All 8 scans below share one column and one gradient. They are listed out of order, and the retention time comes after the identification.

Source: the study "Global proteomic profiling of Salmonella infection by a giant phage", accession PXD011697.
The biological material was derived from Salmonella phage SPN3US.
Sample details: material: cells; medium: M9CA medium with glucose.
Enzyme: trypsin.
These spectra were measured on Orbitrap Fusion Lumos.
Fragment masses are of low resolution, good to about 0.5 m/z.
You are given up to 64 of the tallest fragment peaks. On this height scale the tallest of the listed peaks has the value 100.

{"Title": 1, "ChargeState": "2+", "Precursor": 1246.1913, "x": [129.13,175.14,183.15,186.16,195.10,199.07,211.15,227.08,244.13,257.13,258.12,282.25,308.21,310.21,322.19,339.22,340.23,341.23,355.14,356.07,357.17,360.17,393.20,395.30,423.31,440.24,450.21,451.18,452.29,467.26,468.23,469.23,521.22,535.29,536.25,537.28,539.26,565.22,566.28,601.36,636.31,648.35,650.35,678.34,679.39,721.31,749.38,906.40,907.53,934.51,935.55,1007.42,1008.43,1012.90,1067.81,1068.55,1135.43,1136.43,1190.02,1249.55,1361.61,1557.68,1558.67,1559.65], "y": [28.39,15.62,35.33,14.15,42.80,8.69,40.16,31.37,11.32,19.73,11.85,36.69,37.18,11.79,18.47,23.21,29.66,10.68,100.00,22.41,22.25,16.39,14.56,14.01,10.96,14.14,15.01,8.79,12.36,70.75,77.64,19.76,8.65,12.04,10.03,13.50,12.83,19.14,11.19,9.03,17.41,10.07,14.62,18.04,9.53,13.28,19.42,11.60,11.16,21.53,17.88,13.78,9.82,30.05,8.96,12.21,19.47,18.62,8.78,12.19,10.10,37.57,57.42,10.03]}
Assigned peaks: 175.14 = y1, 183.15 = a2, 211.15 = b2, 322.19 = b3-H2O, 340.23 = b3, 360.17 = y4, 440.24 = a4, 450.21 = b4-H2O, 468.23 = b4, 469.23 = b4 iso1, 537.28 = a5, 565.22 = b5, 601.36 = y7, 650.35 = a6, 678.34 = b6, 679.39 = b6 iso1, 721.31 = a7, 749.38 = b7, 906.40 = y10, 934.51 = b9, 1007.42 = y11, 1008.43 = y11 iso1, 1012.90 = y21++, 1135.43 = y12, 1361.61 = y14, 1557.68 = y16
ID: LPEQPLAGKPVLIQTSSMGAIGGAR
ID confidence: 99%
Not ruled out: n/a
RT (min): 68.4

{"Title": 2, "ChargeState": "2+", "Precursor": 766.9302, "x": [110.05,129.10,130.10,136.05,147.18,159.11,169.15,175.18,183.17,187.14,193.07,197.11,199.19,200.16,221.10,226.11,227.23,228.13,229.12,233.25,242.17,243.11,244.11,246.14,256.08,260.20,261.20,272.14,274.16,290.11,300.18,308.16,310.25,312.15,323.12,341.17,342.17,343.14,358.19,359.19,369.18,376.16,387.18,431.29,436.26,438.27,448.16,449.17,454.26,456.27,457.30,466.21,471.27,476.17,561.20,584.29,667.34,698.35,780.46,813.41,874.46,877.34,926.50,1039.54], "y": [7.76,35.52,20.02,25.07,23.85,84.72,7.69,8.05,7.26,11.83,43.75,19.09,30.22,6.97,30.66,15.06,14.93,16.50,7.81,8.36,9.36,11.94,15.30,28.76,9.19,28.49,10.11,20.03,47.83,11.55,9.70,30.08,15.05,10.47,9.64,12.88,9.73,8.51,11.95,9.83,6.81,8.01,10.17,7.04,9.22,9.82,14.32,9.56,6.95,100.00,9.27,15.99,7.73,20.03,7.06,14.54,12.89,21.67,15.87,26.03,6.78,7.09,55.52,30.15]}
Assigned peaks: 129.10 = y1-H2O, 136.05 = imm(Y), 147.18 = y1, 159.11 = imm(W), 193.07 = a2, 221.10 = b2, 242.17 = y2-H2O, 243.11 = y2-NH3, 260.20 = y2, 290.11 = b3-H2O, 308.16 = b3, 341.17 = y3-H2O, 438.27 = y4-H2O, 456.27 = y4, 457.30 = y4 iso1, 466.21 = a4, 476.17 = b4-H2O, 584.29 = y5, 698.35 = y6, 813.41 = y7, 926.50 = y8, 1039.54 = y9
ID: GYSWILDNKPVLK
ID confidence: 99%
Not ruled out: n/a
RT (min): 63.7

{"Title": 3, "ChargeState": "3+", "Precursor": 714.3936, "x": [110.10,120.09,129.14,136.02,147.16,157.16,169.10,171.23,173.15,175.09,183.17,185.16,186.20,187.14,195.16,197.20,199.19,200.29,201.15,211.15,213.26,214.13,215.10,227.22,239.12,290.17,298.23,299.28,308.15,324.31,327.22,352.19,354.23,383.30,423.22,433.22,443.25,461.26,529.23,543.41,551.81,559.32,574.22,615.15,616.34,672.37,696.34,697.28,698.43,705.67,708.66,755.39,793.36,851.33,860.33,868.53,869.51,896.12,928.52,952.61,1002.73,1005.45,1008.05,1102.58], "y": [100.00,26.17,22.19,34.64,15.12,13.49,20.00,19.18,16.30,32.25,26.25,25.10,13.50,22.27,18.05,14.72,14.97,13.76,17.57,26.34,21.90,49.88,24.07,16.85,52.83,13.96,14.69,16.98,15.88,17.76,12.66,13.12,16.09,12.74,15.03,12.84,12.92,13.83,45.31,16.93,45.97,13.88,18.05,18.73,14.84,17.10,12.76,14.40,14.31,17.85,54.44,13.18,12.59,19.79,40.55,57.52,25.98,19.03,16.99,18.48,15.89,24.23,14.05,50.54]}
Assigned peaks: 110.10 = imm(H), 120.09 = imm(F), 157.16 = y1-H2O, 175.09 = y1, 211.15 = a2, 239.12 = b2, 352.19 = b3, 423.22 = b4, 551.81 = y9-H2O++, 559.32 = y4, 672.37 = y5, 708.66 = precursor-H2O+++, 755.39 = y13++, 860.33 = y15++, 868.53 = y7, 869.51 = y7 iso1, 1002.73 = y18++, 1005.45 = y8
ID: HTIAPLLFGADHPVLQQQR
ID confidence: 99%
Not ruled out: n/a
RT (min): 75.2

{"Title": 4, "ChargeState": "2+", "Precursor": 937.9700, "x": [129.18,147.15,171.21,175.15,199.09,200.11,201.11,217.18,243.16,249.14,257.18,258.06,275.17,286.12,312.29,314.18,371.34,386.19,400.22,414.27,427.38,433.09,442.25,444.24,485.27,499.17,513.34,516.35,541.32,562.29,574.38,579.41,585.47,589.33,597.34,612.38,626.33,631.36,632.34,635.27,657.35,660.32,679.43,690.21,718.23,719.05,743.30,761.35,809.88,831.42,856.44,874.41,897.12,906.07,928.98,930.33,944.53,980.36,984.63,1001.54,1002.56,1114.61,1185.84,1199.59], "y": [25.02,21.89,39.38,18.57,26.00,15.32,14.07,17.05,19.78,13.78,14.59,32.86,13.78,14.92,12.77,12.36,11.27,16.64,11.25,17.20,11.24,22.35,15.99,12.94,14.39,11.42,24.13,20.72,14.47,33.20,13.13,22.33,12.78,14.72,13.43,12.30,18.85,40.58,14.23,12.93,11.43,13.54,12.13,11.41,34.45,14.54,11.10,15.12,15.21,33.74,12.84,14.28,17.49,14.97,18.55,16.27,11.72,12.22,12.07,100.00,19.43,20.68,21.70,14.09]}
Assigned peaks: 147.15 = y1, 171.21 = a2, 199.09 = b2, 257.18 = y2-H2O, 258.06 = a3, 275.17 = y2, 286.12 = b3, 386.19 = y3-NH3, 433.09 = b4, 499.17 = y4-H2O, 562.29 = b5, 574.38 = y5, 631.36 = y6, 632.34 = y6 iso1, 657.35 = y13++, 690.21 = b6, 718.23 = y7, 719.05 = y7 iso1, 743.30 = b7-H2O, 761.35 = b7, 831.42 = y8, 856.44 = b8-H2O, 874.41 = b8, 928.98 = precursor-H2O++, 944.53 = y9, 1001.54 = y10, 1002.56 = y10 iso1, 1114.61 = y11
ID: TPSM[Oxidation]EQAIGLLSGGNQQK
ID confidence: 99%
Not ruled out: n/a
RT (min): 60.5

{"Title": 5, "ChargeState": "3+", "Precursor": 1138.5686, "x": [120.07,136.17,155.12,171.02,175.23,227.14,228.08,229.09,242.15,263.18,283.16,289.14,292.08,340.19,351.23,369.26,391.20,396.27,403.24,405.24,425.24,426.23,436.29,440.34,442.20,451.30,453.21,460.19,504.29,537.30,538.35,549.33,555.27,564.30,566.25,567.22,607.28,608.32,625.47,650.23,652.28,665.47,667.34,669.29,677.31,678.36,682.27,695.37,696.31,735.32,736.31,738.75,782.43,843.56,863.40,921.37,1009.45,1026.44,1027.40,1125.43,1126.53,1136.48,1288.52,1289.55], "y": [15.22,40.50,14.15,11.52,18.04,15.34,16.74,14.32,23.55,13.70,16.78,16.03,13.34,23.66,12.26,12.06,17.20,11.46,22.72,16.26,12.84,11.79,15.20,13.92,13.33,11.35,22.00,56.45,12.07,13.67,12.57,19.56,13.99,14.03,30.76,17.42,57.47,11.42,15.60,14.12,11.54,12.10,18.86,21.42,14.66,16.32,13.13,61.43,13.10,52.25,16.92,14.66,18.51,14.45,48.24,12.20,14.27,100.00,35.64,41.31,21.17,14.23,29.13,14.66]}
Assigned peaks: 120.07 = imm(F), 136.17 = imm(Y), 155.12 = b2, 175.23 = y1, 289.14 = y2, 340.19 = b4, 403.24 = y3, 425.24 = a5, 442.20 = y4-H2O, 453.21 = b5, 460.19 = y4, 566.25 = b6, 607.28 = y5, 608.32 = y5 iso1, 667.34 = a7, 677.31 = b7-H2O, 678.36 = b7-NH3, 695.37 = b7, 696.31 = b7 iso1, 735.32 = y6, 736.31 = y6 iso1, 863.40 = y7, 921.37 = b9, 1009.45 = y8-NH3, 1026.44 = y8, 1027.40 = y8 iso1, 1125.43 = y9, 1126.53 = y9 iso1, 1136.48 = b11, 1288.52 = y10, 1289.55 = y10 iso1
ID: GPGQLLEPETNINIGTSYLQYVYQQFGNNR
ID confidence: 99%
Not ruled out: n/a
RT (min): 111.3

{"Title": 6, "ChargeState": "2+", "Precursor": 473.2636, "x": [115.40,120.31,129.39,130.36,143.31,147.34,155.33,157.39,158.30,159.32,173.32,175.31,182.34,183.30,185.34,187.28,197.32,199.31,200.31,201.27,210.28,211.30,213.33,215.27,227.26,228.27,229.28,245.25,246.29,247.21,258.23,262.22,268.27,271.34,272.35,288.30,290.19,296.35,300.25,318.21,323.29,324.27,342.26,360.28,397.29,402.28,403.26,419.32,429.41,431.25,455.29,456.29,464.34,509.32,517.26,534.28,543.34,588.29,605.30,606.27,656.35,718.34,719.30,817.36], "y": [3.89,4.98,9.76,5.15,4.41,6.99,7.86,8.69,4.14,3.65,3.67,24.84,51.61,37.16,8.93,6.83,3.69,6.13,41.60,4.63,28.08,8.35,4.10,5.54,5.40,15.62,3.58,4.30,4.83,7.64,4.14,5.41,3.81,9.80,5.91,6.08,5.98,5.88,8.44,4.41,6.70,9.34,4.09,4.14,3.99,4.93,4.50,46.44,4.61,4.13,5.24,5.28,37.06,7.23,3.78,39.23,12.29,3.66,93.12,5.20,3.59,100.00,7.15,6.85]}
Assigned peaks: 175.31 = y1, 200.31 = a2, 210.28 = b2-H2O, 228.27 = b2, 288.30 = y2, 323.29 = b3-H2O, 324.27 = b3-NH3, 402.28 = y3-NH3, 419.32 = y3, 464.34 = precursor-H2O++, 509.32 = b5-H2O, 517.26 = y4-NH3, 534.28 = y4, 588.29 = y5-NH3, 605.30 = y5, 606.27 = y5 iso1, 718.34 = y6, 719.30 = y6 iso1
ID: QVIADMLR
ID confidence: 99%
Not ruled out: n/a
RT (min): 49.9

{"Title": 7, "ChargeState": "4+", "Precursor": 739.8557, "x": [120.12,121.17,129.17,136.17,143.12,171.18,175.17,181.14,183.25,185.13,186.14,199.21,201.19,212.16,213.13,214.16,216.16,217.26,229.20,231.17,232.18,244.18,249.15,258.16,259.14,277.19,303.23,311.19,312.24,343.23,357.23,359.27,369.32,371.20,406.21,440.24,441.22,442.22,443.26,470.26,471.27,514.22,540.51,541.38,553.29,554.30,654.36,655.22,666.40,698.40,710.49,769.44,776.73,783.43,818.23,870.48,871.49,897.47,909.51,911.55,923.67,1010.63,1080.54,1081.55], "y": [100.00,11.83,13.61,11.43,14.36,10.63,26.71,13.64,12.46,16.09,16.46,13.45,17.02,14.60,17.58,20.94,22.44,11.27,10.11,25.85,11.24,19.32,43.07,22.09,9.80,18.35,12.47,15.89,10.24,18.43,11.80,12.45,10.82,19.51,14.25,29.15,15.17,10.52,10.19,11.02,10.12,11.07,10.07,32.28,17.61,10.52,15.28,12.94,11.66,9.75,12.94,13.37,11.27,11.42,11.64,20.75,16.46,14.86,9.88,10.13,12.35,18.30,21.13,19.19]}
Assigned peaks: 120.12 = imm(F), 175.17 = y1, 249.15 = a2, 277.19 = b2, 303.23 = y2, 406.21 = b3-H2O, 440.24 = y3, 541.38 = y4, 654.36 = y5, 776.73 = y13++, 783.43 = y6, 870.48 = y7, 923.67 = y15++, 1080.54 = y9
ID: EFFGSSQLSQFM[Oxidation]DQNNPLSEITHKR
ID confidence: 99%
Not ruled out: n/a
RT (min): 86.6

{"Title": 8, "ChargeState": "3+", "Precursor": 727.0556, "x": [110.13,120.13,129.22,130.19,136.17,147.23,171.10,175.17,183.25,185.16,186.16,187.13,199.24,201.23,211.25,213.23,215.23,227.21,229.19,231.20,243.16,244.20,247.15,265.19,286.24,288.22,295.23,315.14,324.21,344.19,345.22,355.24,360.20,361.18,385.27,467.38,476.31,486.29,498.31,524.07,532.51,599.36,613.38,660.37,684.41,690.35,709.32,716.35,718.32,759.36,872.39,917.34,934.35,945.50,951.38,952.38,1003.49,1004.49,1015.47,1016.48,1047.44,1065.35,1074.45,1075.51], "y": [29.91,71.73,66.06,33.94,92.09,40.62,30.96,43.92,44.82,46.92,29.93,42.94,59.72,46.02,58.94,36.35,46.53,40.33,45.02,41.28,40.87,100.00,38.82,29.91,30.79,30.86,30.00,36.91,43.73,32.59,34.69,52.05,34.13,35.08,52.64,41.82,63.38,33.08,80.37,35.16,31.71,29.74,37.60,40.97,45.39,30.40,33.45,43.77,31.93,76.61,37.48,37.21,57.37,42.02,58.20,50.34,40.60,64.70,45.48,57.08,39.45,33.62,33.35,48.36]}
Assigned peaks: 110.13 = imm(H), 120.13 = imm(F), 175.17 = y1, 247.15 = b4++, 288.22 = y2, 355.24 = b6++, 385.27 = y3, 498.31 = y4, 613.38 = y5, 684.41 = y6, 709.32 = b6, 945.50 = y8, 951.38 = b8, 1003.49 = b18++, 1016.48 = y9
ID: QVQHSELELVANFADIPLR
ID confidence: 99%
Not ruled out: n/a
RT (min): 90.4